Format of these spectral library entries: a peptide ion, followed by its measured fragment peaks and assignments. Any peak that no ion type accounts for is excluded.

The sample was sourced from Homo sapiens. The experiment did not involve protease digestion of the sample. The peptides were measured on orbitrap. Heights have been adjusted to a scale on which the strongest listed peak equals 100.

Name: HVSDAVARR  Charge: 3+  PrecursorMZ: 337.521
BEGIN PEAKS
  [143.118,8] internal-AV-28
  [158.093,3] y(1)-17
  [159.113,6] internal-VS-28
  [171.113,4] internal-AV
  [175.072,5] internal-SD-28
  [175.119,43] y(1)
  [187.109,4] internal-VS
  [201.633,2] y(3)^2
  [203.067,10] internal-SD
  [209.140,50] a(2)
  [228.147,2] internal-AR
  [237.135,20] b(2)
  [251.168,5] y(4)^2
  [274.104,9] internal-SDA
  [278.173,2] y(5)-17^2
  [284.126,2] internal-VSD-18
  [302.135,4] internal-VSD
  [314.194,3] y(2)-17
  [373.173,4] internal-VSDA
  [385.231,33] y(3)-17
  [398.251,2] internal-AVAR
  [402.259,9] y(3)
  [439.195,11] b(4)
  [482.235,2] a(5)
  [484.300,16] y(4)-17
  [501.329,3] y(4)
  [510.232,8] b(5)
  [555.338,18] y(5)-17
  [572.365,100] y(5)
  [670.365,12] y(6)-17
  [687.390,16] y(6)
  [756.409,2] y(7)-18
  [757.396,26] y(7)-17
  [774.421,84] y(7)
  [855.480,6] y(8)-18
  [873.491,74] y(8)
  [1010.545,24] parent
END PEAKS
Reliability: firm